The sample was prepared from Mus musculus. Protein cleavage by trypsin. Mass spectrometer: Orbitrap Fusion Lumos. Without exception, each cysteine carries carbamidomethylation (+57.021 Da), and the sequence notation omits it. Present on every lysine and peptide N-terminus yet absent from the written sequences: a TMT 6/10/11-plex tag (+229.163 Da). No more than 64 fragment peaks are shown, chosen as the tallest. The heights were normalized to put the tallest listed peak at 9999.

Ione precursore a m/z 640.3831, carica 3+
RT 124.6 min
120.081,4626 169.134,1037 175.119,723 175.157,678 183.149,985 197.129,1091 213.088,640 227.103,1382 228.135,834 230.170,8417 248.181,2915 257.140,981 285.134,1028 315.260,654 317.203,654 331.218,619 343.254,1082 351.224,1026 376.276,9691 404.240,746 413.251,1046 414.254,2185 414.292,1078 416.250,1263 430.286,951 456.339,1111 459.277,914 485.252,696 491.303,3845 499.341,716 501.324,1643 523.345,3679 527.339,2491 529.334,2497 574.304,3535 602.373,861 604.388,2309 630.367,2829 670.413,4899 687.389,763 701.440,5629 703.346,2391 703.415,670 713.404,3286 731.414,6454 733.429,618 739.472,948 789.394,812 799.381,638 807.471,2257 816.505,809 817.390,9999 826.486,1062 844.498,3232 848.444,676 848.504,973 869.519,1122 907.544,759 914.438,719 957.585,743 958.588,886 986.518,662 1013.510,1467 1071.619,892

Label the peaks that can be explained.
376.276 [y1], 491.303 [y2], 604.388 [y3], 701.440 [y4], 351.224 [y4++], 848.504 [y5], 317.203 [b1], 430.286 [b2], 501.324 [b3], 630.367 [b4], 731.414 [b5], 844.498 [b6], 957.585 [b7], 1071.619 [b8], 713.404 [b5-H2O], 826.486 [b6-H2O], 602.373 [a4], 703.415 [a5], 816.505 [a6], 228.135 [int. LN], 120.081 [imm(F)], 230.170 [tag ion], 958.588 [b7 isotope]

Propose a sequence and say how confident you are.
SLAETILNFPLDK, 99%

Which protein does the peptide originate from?
Exonuclease 3'-5' domain-containing protein 2 (Exd2, Q8VEG4), residues 238 to 250.

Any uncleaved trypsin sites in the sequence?
No, none.

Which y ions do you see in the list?
y1, y2, y3, y4 and y5.